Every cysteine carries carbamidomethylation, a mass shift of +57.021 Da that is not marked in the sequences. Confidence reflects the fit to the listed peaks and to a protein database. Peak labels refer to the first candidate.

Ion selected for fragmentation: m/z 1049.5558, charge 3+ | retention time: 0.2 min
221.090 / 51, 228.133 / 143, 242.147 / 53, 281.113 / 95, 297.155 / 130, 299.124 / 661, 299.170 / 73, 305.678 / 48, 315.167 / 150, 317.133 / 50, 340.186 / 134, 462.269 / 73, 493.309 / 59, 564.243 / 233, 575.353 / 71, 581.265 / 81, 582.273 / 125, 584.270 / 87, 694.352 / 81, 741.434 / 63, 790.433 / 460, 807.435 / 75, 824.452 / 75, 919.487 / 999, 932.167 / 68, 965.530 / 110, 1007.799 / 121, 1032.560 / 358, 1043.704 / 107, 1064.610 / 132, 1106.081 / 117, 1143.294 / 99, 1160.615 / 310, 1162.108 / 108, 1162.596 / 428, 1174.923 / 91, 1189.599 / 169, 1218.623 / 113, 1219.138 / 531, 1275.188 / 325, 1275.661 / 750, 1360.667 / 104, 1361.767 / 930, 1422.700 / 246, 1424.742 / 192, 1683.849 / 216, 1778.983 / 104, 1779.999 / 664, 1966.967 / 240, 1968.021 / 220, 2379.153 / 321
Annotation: 228.133 b2 | 242.147 internal QL | 299.170 b3 | 462.269 y4 | 575.353 y5 | 581.265 b6-NH3 | 694.352 b7-NH3 | 790.433 y7 | 807.435 b8-NH3 | 824.452 b8 | 919.487 y8 | 1032.560 y9 | 1106.081 b20-NH3²⁺ | 1160.615 y10 | 1162.108 y20²⁺ | 1218.623 y21²⁺ | 1275.188 y22²⁺ | 1275.661 y11 | 1422.700 y12 | 1424.742 y25²⁺ | 1683.849 y14 | 1966.967 y17
Peptide call: LNANNALIIDKPSVNFFDQLENTITSVR
How sure: secure, 99%
PTMs: none
Elemental formula: C139H224N38O45
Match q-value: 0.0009
Order taken from the database: L1-N2, N4-A6, I9-K11, P12-V14, N15-F16, N22-T23, T25-R28

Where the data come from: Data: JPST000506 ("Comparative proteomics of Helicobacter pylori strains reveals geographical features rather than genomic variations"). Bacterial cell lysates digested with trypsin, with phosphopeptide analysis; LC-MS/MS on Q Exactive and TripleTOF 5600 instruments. Conditions of this sample: organism: Helicobacter pylori. Proteins were digested with trypsin.